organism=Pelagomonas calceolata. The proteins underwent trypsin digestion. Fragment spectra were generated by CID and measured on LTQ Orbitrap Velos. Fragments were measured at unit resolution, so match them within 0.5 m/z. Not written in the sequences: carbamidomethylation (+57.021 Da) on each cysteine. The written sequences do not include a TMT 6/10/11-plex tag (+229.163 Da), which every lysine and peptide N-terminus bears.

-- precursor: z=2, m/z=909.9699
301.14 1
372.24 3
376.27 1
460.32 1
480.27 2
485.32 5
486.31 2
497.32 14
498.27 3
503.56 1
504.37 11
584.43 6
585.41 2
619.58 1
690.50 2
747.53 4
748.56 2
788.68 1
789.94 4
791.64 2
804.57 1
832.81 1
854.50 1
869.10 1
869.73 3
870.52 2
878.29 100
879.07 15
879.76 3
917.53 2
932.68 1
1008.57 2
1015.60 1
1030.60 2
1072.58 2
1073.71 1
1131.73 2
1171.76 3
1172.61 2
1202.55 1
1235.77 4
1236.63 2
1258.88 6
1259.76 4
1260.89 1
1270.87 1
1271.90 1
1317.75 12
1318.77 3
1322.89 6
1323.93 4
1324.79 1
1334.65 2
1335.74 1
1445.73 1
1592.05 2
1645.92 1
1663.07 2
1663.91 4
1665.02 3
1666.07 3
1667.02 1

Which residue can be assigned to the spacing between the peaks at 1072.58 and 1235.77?
Observed 163.19, residue mass 163.06, matched to tyrosine (Y).

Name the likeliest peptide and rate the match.
AALVYGQM[Oxidation]NEPPGAR
Est. probability: 99%

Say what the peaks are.
y5 = 497.32; y10 = 1072.58; y11 +Y = 1235.77; b2 +AA = 372.24; b3 +L = 485.32; b4 +V = 584.43; b5 +Y = 747.53; b10 = 1322.89; y12-17 = 1317.75; b3 isotope = 486.31; y5 isotope = 498.27; b4 isotope = 585.41; b5 isotope = 748.56; y10 isotope = 1073.71; y11 isotope = 1236.63; y12-17 isotope = 1318.77; b10 isotope = 1323.93

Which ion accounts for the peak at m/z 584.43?
You are looking at b4 at m/z 584.43, which corresponds to the first 4 residues (AALV), charge 1+.